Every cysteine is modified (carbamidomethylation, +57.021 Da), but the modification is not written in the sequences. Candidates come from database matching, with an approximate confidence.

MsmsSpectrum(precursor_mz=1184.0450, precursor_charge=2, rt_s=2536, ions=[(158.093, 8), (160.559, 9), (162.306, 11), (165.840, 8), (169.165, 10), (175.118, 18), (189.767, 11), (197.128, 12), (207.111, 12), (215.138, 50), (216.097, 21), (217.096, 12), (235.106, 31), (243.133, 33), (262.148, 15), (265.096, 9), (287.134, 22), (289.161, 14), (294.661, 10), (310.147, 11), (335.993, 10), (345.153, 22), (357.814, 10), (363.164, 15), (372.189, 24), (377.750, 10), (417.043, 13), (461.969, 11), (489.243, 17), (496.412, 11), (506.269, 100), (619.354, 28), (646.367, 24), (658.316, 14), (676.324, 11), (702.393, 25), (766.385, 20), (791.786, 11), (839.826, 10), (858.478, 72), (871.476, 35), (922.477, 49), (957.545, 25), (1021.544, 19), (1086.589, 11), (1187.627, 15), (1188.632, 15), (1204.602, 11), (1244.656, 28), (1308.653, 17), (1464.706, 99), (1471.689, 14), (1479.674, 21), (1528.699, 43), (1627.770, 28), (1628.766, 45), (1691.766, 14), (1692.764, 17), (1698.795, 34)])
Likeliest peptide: EIFSQAYGM[+31.9898]GTEVGVM[+15.9949]LPFSR
Conf.: 0.90
Runners-up: n/a
Precursor mass error: -7.1 ppm | Explained intensity: 73% | Backbone bonds with an ion: 12 of 20 | From protein: Hypothetical lipoprotein, peptidase family M48, Ste24p (Fjoh_2747, A5FGA1) | Taxon: Flavobacterium johnsoniae | Order not shown by the fragments: E1-I2, F3-A6, G10-E12, G14-V15, P18-F19
Assignments: [(158.093, "y(1)-NH3"), (175.118, "y(1)"), (215.138, "a(2)"), (243.133, "b(2)"), (262.148, "y(2)"), (287.134, "internal-SQA"), (345.153, "internal-FSQ-H2O"), (363.164, "internal-FSQ"), (372.189, "b(3)-H2O"), (489.243, "y(4)-NH3"), (506.269, "y(4)"), (619.354, "y(5)"), (658.316, "b(6)-H2O"), (676.324, "b(6)"), (702.393, "y(6)-CH4SO"), (766.385, "y(6)"), (858.478, "y(8)-CH4SO"), (922.477, "y(8)"), (957.545, "y(9)-CH4SO"), (1021.544, "y(9)"), (1086.589, "y(10)-CH4SO"), (1187.627, "y(11)-CH4SO"), (1188.632, "y(11)-CH4SO isotope"), (1244.656, "y(12)-CH4SO"), (1308.653, "y(12)"), (1464.706, "y(14)-CH4SO"), (1471.689, "y(13)"), (1528.699, "y(14)"), (1627.770, "y(15)-CH4SO"), (1628.766, "y(15)-CH4SO isotope"), (1691.766, "y(15)"), (1692.764, "y(15) isotope"), (1698.795, "y(16)-CH4SO")]

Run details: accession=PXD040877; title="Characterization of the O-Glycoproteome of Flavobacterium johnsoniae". The sample was obtained from Flavobacterium johnsoniae UW101. The protease used was trypsin. The data come from Orbitrap Fusion Lumos.